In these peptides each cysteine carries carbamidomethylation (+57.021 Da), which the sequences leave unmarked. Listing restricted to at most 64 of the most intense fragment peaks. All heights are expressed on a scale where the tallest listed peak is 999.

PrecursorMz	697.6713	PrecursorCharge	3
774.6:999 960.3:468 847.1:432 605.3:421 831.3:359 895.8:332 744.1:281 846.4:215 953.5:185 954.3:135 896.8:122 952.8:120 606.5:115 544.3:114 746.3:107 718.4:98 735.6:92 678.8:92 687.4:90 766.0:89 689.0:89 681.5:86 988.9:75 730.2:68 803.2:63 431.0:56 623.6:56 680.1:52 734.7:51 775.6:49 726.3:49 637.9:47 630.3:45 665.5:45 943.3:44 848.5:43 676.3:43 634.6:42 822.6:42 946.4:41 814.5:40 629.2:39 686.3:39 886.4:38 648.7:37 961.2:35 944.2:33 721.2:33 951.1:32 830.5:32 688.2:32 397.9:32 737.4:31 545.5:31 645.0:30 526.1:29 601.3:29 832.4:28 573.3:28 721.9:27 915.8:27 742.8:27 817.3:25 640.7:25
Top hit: TAEEIGESKAENNLPVM[Oxidation]DK
Reliability: high, 99%
Also possible: n/a
Modified residues: oxidation on M17; Formula: C86H143N23O35S; Bond coverage: 10 of 18; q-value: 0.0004; Protein match: Bifunctional chorismate mutase/prephenate dehydratase (pheA, A0A136WFM1); Position in protein: 27-45; Taxon: Anaerotignum neopropionicum; Precursor neutral mass: 2089.992 Da; Order not shown by the fragments: T1-A2, K9-E11, P15-K19
Fragment matches: b4+ (431.0), b5+ (544.3), b5+ M+1 (545.5), b6+ (601.3), y5+ (605.3), y5+ M+1 (606.5), y11++ (637.9), y12++ (681.5), b13++ (687.4), y6+ (718.4), b14++ (744.1), y13++ (746.3), y14++ (774.6), b8+ (817.3), y15++ (831.3), y16++ (895.8), y8+ (946.4), y17++ (960.3)

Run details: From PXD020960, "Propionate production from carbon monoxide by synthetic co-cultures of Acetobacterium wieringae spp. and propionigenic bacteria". The study covers Acetobacterium wieringae and Anaerotignum neopropionicum DSM 3847. Sample conditions: strain: Acetobacterium wieringae strain JM + Anaerotignum neopropionicum DSM 3847; material: cell pellet; treatment: carbon monoxide with 20 mM acetate; medium: basal medium with 1 mM formate, 0.1 g/L yeast extract, 20 mM acetate, CO/N2/CO2 (50:30:20) headspace; time: day 15; extract: SDS lysate, in-gel trypsin digest; fraction: gel slice 1. Proteins were proteolysed with trypsin. The measurements used LTQ Orbitrap as the mass spectrometer and CID for fragmentation. Fragment m/z values are accurate only to about 0.5.